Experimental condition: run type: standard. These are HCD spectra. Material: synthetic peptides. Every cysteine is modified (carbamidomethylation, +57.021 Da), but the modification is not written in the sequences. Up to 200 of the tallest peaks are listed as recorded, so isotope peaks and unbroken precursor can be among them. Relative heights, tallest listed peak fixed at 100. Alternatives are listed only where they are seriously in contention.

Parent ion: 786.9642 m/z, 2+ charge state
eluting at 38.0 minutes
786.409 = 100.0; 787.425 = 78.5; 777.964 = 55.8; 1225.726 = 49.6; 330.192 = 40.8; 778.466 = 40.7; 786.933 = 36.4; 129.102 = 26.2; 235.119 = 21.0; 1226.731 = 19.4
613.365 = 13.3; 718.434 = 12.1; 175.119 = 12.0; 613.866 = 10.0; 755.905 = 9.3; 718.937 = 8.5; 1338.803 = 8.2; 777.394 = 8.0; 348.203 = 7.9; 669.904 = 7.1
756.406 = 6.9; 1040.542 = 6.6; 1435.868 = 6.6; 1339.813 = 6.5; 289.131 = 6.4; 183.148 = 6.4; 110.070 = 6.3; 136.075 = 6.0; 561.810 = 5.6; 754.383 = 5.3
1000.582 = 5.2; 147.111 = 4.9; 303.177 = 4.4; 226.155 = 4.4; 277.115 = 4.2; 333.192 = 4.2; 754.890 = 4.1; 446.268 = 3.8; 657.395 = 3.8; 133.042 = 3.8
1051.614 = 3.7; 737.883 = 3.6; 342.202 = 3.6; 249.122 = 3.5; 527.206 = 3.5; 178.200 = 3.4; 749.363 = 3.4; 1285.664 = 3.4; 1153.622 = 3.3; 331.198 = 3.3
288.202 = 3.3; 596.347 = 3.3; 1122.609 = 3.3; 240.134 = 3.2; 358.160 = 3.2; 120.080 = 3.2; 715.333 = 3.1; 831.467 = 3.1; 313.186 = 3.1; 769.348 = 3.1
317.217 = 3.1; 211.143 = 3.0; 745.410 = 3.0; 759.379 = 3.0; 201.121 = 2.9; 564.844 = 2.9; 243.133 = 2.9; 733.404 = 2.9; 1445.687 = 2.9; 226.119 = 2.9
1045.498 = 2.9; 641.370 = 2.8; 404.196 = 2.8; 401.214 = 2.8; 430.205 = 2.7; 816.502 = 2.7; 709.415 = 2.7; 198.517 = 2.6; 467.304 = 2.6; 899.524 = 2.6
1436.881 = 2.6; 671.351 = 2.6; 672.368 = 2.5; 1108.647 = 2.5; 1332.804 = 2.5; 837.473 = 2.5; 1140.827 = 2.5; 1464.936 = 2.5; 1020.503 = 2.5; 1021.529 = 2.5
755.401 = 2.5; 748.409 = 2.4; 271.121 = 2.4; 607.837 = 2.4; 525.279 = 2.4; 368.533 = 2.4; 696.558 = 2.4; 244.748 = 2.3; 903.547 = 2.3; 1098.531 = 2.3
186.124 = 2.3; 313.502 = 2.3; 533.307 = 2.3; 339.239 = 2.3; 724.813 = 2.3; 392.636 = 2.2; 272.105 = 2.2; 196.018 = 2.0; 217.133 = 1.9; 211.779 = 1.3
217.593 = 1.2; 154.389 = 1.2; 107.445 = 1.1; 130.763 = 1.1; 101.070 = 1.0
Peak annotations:
parent-H2O++ 777.964
y_10 1225.726
b_3-H2O 330.192
parent-H2O++ iso1 778.466
b_2 235.119
y_10 iso1 1226.731
y_10++ 613.365
y_12++ 718.434
y_1 175.119
y_10++ iso1 613.866
y_12++ iso1 718.937
y_11 1338.803
b_3 348.203
y_11++ 669.904
y_12 1435.868
y_11 iso1 1339.813
int(PL-CO) 183.148
imm H 110.070
y_8 1000.582
y_2 303.177
int(PK) 226.155
y_5 657.395
b_3-H2O iso1 331.198
int(PL) 211.143
y_9++ 564.844
int(LE) 243.133
y_7 899.524
y_12 iso1 1436.881
int(LPK) 339.239
imm Q 101.070
Rank 1: HPLPKTLEQLIQR, probability 0.99
Modifications: none
Calculated monoisotopic mass: 1571.9148 Da
Error: -0.6 ppm
Matched intensity: 43%
Bond coverage: 9 of 12
Neutral mass: 1571.914 Da
Order not fixed by the main ion series: L7-E8, Q9-I11